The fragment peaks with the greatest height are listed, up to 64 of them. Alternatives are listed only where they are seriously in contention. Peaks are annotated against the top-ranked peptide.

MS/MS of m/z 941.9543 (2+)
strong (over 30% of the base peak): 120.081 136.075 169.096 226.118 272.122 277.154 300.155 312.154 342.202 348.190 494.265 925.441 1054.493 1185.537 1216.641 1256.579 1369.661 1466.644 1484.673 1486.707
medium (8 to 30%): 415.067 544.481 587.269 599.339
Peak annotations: 494.27 y_4, 925.44 y_8, 1054.49 y_9 +E, 1185.54 y_10 +M, 1256.58 y_11 +A, 1369.66 y_12 +I, 1484.67 y_13 +D, 300.16 b_3 +ELG, 272.12 internal GVD, 120.08 imm(F)
Best hit: ELGVDIAMEC(+57.02)TGIFTAR - very high
Molecular formula: C80H131N21O27S2
Precursor mass error: -1.3 ppm
Explained intensity: 50%
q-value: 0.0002
Measured neutral mass: 1881.894 Da
Residues whose order the peaks leave open: E1-G3, C10-I13, F14-R17

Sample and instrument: Proteins were digested with trypsin. For these measurements the instrument was Orbitrap Exploris 480 and fragmentation was done by HCD.